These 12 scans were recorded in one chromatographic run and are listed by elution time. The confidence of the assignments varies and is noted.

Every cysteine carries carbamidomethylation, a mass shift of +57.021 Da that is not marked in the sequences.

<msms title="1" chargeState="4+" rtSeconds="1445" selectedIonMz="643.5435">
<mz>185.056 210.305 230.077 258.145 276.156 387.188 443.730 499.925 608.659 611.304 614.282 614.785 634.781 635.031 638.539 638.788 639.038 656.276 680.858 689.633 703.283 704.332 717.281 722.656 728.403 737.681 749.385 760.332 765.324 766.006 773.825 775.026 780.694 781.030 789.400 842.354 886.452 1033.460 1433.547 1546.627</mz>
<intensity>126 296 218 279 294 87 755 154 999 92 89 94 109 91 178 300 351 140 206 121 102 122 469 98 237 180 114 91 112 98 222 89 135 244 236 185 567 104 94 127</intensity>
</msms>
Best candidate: DNETYRHTDDGEIHPGEVVEEK with an M+2 precursor
Confidence: 0.90
Marked peaks: 230.08 is b2, 258.15 is y2-H2O, 276.16 is y2, 387.19 is y3-H2O, 443.73 is y8 2+, 611.30 is internal PGEVVE, 614.28 is y21 4+, 638.54 is precursor-H2O 4+, 638.79 is precursor-NH3 4+, 639.04 is precursor-NH3 4+ isotope, 656.28 is b17 3+, 717.28 is b12 2+, 737.68 is y19 3+, 773.83 is b13 2+, 780.69 is y20 3+, 781.03 is y20 3+ isotope, 789.40 is y7, 842.35 is b14 2+, 886.45 is y8, 1433.55 is b12, 1546.63 is b13

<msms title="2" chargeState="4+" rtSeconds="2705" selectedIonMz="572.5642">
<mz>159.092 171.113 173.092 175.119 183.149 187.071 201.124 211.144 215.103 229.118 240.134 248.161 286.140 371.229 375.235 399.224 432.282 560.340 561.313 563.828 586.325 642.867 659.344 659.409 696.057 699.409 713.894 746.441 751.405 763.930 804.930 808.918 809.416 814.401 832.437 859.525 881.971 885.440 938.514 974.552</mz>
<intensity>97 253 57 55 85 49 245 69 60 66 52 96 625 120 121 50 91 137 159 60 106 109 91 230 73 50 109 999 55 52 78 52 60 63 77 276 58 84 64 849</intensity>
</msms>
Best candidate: EAPLLVAHQRPDGLEVWVTR with an M+1 precursor
Confidence: 0.90
Marked peaks: 159.09 is imm. W, 173.09 is a2, 175.12 is y1, 375.24 is y3, 561.31 is y4, 696.06 is y18 3+, 804.93 is b15-H2O 2+, 832.44 is y14 2+, 881.97 is y15 2+, 938.51 is y16 2+

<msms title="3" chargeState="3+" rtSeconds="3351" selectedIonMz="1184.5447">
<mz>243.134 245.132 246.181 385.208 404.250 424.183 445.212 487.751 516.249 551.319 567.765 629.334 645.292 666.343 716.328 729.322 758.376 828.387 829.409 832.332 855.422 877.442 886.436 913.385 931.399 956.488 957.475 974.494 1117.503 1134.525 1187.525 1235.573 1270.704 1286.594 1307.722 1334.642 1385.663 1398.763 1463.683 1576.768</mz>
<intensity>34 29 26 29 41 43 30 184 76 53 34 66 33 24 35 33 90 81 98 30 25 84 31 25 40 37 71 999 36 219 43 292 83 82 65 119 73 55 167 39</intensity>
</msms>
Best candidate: LMEAALEAGADDVVTNDDGSIEVTCPPNDFSAVK with an M+1 precursor
Confidence: 0.98
Marked peaks: 243.13 is internal LE, 245.13 is b2, 246.18 is y2, 385.21 is internal EAAL, 404.25 is y4, 424.18 is internal PPND, 445.21 is b4, 487.75 is y9 2+, 516.25 is b5, 551.32 is y5, 567.77 is y10 2+, 629.33 is b6, 666.34 is y6, 758.38 is b7, 829.41 is b8, 877.44 is y8, 886.44 is b9, 956.49 is y9-H2O, 957.48 is b10, 974.49 is y9, 1117.50 is y10-NH3, 1134.53 is y10, 1187.53 is b12, 1235.57 is y11, 1286.59 is b13, 1334.64 is y12, 1385.66 is b14, 1463.68 is y13, 1576.77 is y14

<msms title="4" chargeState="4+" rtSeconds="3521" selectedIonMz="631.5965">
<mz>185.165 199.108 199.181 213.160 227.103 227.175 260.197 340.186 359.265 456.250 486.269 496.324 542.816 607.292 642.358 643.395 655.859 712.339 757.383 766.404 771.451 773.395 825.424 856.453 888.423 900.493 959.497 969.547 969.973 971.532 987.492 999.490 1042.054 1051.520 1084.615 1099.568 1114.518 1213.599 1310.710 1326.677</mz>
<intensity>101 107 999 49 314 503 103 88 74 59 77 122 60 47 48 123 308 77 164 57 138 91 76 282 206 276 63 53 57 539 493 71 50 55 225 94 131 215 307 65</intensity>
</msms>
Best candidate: LLVDN(deam)GRLTVMPEIAEQFHVLK
Confidence: 0.90
Marked peaks: 185.17 is internal LV-CO, 199.11 is internal PE-CO, 199.18 is a2, 213.16 is internal LV, 227.10 is internal PE, 227.18 is b2, 260.20 is y2, 340.19 is internal PEI, 359.27 is y3, 486.27 is y8 2+, 496.32 is y4, 542.82 is y9 2+, 643.40 is y5, 655.86 is b12 2+, 766.40 is y20 3+, 771.45 is y6, 900.49 is y7, 971.53 is y8, 1042.05 is y18 2+, 1084.62 is y9, 1099.57 is y19 2+, 1310.71 is b12

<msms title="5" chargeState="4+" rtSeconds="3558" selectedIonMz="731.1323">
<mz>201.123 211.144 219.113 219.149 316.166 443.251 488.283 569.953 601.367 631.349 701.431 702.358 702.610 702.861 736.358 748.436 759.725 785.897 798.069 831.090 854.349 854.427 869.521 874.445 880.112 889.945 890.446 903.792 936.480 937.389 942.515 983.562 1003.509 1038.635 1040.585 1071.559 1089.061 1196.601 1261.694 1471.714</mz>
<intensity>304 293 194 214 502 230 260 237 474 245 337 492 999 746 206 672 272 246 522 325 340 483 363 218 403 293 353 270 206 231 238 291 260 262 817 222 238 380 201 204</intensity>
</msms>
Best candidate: IPAFVDTGLNLAHVDDVAEGHFLALER with an M+2 precursor
Confidence: 0.99
Marked peaks: 211.14 is b2, 219.11 is internal AF, 316.17 is internal PAF, 443.25 is y7 2+, 488.28 is y4, 569.95 is y15 3+, 601.37 is y5, 702.36 is y26 4+, 702.61 is y26 4+ isotope, 702.86 is y26 4+ 2nd isotope, 736.36 is y13 2+, 748.44 is y6, 759.73 is y21 3+, 785.90 is y14 2+, 798.07 is y22 3+, 831.09 is y23 3+, 854.43 is y15 2+, 880.11 is y24 3+, 889.95 is y16 2+, 890.45 is y16 2+ isotope, 903.79 is y25 3+, 942.52 is y8, 1003.51 is y18 2+, 1071.56 is y9, 1196.60 is y22 2+, 1471.71 is y13

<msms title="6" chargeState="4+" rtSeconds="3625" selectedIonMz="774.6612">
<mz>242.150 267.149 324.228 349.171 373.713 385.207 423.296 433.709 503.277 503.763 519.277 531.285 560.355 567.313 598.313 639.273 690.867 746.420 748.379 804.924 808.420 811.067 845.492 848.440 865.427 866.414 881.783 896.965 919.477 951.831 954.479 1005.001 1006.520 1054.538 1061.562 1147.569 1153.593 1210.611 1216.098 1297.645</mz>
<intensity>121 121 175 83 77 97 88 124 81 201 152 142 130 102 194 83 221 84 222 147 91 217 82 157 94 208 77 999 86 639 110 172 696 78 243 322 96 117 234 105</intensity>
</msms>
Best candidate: AGLPLLVHGEVTDPSIDIFDREAVFIDR with an M+1 precursor
Confidence: 0.99
Marked peaks: 242.15 is b3, 324.23 is internal LPL, 423.30 is internal PLLV, 503.28 is y8 2+, 560.36 is internal PLLVH, 598.31 is y15 3+, 690.87 is y11 2+, 748.38 is y12 2+, 804.92 is y13 2+, 811.07 is y21 3+, 848.44 is y14 2+, 881.78 is y23 3+, 896.97 is y15 2+, 919.48 is y24 3+, 951.83 is y25 3+, 954.48 is y16 2+, 1005.00 is y17 2+, 1054.54 is y18 2+, 1147.57 is y20 2+, 1216.10 is y21 2+

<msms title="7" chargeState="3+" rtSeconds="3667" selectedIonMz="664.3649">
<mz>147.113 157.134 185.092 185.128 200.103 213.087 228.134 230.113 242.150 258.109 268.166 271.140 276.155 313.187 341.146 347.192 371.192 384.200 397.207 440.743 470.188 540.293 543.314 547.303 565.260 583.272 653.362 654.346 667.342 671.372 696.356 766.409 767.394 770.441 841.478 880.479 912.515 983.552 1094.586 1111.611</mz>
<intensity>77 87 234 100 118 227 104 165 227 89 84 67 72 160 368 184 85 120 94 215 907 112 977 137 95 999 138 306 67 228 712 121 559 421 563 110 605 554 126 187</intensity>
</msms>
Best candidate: (+26)-DAQELLAIQAAAVQPVAEK
Confidence: 0.85
Runners-up: other (0.15)
Marked peaks: 147.11 is y1, 157.13 is internal LA-CO, 185.09 is a2, 185.13 is internal LA, 200.10 is internal AQ, 213.09 is b2, 228.13 is internal VQ, 230.11 is internal QE-CO, 242.15 is internal IQ, 258.11 is internal QE, 268.17 is internal PVA, 271.14 is internal QAA, 276.16 is y2, 313.19 is internal AIQ, 341.15 is b3, 347.19 is y3, 371.19 is internal QEL, 397.21 is internal PVAE, 470.19 is b4, 543.31 is y5, 547.30 is y11-H2O 2+, 565.26 is b5-H2O, 583.27 is b5, 653.36 is y6-H2O, 654.35 is y6-NH3, 671.37 is y6, 696.36 is b6, 767.39 is b7, 770.44 is y7, 841.48 is y8, 880.48 is b8, 912.52 is y9, 983.55 is y10, 1094.59 is y11-NH3, 1111.61 is y11

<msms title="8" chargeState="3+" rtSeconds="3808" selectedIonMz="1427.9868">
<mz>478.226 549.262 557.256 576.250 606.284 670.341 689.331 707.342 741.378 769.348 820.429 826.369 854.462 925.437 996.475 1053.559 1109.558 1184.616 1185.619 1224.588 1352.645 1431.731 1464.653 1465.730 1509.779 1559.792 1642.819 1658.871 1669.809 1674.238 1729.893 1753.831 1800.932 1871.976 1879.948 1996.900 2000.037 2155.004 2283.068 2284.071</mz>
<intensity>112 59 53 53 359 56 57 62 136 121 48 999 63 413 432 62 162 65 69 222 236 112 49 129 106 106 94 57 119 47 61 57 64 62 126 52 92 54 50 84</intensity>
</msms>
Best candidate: SVMEFLLINHPLDCPICDQ(deam)GGECQLQDLAVGYGASESR with an M+2 precursor
Confidence: 0.80
Runners-up: SVMEFLLINHPLDCPICDQGGECQ(deam)LQDLAVGYGASESR with an M+2 precursor (0.05); other (0.15)
Marked peaks under the best match: 478.23 is y4, 549.26 is y5, 576.25 is b5-H2O, 606.28 is y6, 689.33 is b6-H2O, 707.34 is b6, 769.35 is y7, 820.43 is b7, 826.37 is y8, 925.44 is y9, 996.48 is y10, 1109.56 is y11, 1184.62 is b10, 1185.62 is b10 isotope, 1224.59 is y12, 1352.65 is y13, 1464.65 is b25 2+, 1465.73 is y14, 1509.78 is b13, 1669.81 is b14, 1753.83 is y16, 1879.95 is b16, 1996.90 is y19, 2155.00 is b18

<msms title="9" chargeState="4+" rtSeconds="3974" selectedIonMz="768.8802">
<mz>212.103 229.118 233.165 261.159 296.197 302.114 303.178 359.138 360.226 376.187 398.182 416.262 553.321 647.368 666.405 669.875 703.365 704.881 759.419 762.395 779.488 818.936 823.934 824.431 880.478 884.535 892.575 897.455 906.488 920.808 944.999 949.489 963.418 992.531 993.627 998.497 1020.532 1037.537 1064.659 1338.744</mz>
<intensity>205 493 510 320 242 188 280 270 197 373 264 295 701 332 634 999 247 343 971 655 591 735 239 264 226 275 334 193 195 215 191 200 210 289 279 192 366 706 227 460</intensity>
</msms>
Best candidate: IFDWADGGTPNM(ox)ILDDGGDATLLLHLGAR with an M+2 precursor
Confidence: 0.80
Runners-up: IFDWSDGGTPNMILDDGGDATLLLHLGAR with an M+2 precursor (0.15)
More than one peptide fits the precursor and some of the fragments.
Marked peaks under the best match: 212.10 is internal PN, 229.12 is internal LD, 233.17 is a2, 261.16 is b2, 302.11 is internal DW, 303.18 is y3, 359.14 is internal PNM(ox), 376.19 is b3, 416.26 is y4, 553.32 is y5, 647.37 is y13 2+, 666.41 is y6, 703.37 is y20 3+, 704.88 is y14 2+, 762.40 is y15 2+, 779.49 is y7, 818.94 is y16 2+, 892.58 is y8, 963.42 is b9, 993.63 is y9, 1064.66 is y10

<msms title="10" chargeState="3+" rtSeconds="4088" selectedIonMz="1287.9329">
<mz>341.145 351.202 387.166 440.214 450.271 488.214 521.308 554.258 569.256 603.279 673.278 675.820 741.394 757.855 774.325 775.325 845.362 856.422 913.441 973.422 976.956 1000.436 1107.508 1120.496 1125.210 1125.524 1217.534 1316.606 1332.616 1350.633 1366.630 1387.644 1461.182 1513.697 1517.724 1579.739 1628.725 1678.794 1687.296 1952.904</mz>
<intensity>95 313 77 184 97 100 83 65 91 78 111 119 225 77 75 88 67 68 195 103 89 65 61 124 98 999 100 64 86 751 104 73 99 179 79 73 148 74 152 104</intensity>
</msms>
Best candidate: AEWTPQDLDLM(ox)EINEAFAAQALAVHQQMGWDTSK with an M+1 precursor
Confidence: 0.50
Runners-up: AEWTPQDLDLM(ox)EIN(deam)EAFAAQALAVHQQMGWDTSK (0.05); other (0.45)
Either deamidation, or the instrument picked a heavier isotope.
Marked peaks under the best match: 387.17 is b3, 488.21 is b4, 1217.53 is y10, 1387.64 is y12, 1678.79 is y30-NH3 2+, 1687.30 is y30 2+

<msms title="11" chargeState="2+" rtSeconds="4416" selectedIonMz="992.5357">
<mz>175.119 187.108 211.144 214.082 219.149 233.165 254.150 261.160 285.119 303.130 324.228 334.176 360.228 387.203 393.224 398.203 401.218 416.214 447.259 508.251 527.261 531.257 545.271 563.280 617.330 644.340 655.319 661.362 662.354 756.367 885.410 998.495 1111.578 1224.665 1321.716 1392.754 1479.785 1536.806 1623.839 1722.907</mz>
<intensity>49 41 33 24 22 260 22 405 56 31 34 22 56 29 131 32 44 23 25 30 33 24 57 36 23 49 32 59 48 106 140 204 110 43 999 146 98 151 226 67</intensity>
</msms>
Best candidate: LFVSGSAPLLLETFDAFR with an M+1 precursor
Confidence: 0.99
Marked peaks: 175.12 is y1, 187.11 is internal VS, 211.14 is internal PL, 233.17 is a2, 261.16 is b2, 303.13 is internal SGSA, 324.23 is internal PLL, 334.18 is internal FVS, 360.23 is b3, 393.22 is y3, 447.26 is b4, 508.25 is y4, 644.34 is b7-H2O, 655.32 is y5, 661.36 is y11 2+, 662.35 is b7, 756.37 is y6, 885.41 is y7, 998.50 is y8, 1111.58 is y9, 1224.67 is y10, 1321.72 is y11, 1392.75 is y12, 1479.79 is y13, 1536.81 is y14, 1623.84 is y15, 1722.91 is y16

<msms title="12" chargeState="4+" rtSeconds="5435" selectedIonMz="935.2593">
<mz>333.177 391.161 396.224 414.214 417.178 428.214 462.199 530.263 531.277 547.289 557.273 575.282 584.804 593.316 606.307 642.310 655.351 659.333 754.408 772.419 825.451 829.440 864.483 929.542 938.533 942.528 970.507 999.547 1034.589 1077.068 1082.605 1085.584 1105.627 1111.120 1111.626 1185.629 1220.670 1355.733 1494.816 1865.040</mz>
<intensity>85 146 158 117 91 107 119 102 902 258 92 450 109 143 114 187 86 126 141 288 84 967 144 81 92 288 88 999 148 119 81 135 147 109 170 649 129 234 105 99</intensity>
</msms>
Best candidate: FAGDALPAGAVSTAVALADKLETLVGIWGIGLQPTGEK with an M+1 precursor
Confidence: 0.90
Marked peaks: 333.18 is y3, 391.16 is b4, 396.22 is internal GLQP, 414.21 is internal GIWG, 462.20 is b5, 531.28 is y5, 547.29 is a6, 557.27 is b6-H2O, 575.28 is b6, 584.80 is y11-NH3 2+, 593.32 is y11 2+, 642.31 is y6-NH3, 659.33 is y6, 754.41 is y7-H2O, 772.42 is y7, 829.44 is y8, 942.53 is y9, 970.51 is b11, 999.55 is y10, 1077.07 is b23-NH3 2+, 1085.58 is b23 2+, 1185.63 is y11, 1355.73 is y13

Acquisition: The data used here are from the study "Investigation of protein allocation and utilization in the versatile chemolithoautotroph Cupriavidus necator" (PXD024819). Organism of origin: Cupriavidus necator H16. The sample: strain: H16 (DSM 428); genome: GCA_000009285.2; material: whole cells; setting: chemostat steady state; medium: minimal medium, ammonium limitation (fructose carbon source); dilution rate: 0.20 per hour. The protein sample was treated with trypsin for digestion. Spectra were recorded on Q Exactive HF using HCD fragmentation.